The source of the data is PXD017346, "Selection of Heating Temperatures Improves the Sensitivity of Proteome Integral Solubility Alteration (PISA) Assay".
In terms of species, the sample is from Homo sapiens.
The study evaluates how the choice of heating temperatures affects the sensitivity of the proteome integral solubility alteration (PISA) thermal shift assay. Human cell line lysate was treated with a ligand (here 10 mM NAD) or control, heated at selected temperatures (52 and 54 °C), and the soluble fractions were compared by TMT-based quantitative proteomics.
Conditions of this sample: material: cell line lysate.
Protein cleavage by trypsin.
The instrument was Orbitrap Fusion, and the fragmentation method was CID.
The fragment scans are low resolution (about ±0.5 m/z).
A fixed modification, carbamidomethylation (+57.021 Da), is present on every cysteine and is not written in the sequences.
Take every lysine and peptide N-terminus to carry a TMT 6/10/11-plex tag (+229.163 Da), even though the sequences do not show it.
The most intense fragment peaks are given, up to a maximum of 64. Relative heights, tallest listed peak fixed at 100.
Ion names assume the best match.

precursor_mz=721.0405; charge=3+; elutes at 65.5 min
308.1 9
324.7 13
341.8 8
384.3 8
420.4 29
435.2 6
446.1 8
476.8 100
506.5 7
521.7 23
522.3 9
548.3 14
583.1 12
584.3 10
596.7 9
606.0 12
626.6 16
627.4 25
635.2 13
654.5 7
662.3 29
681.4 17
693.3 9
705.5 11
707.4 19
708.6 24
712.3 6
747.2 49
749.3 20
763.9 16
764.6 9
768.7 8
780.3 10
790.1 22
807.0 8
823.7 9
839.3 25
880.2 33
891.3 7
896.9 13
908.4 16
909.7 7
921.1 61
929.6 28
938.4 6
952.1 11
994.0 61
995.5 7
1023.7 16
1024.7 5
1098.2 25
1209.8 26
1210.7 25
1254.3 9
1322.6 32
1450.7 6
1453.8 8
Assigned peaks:
435.2: y3 +FIR
522.3: y4 +S
635.2: y5 +L
908.4: y7 +CL
1209.8: y9 +WD
1322.6: y10 +L
662.3: y10²⁺
1450.7: y12 +GA
790.1: y13²⁺ +Q
446.1: b2 +SE
583.1: b3 +H
839.3: b6 +QGA
420.4: b6²⁺
476.8: b7²⁺ +L
627.4: b9²⁺ +WD
707.4: b10²⁺ +C
763.9: b11²⁺ +L
994.0: b15²⁺
891.3: y7-NH3
693.3: b4-H2O
1210.7: y9+i
First choice: SEHQGALWDCLLSFIR (near certain)
Elemental formula: C94[13C]4H150N25[15N]O27S | Calculated monoisotopic mass: 2160.0989 Da | Precursor mass error: +0.4 ppm | Bonds covered: 11 of 15 | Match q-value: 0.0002 | Protein match: Integrator complex subunit 1 (INTS1, Q8N201) | Order not fixed by the main ion series: S1-E2, G5-A6, W8-D9, F14-I15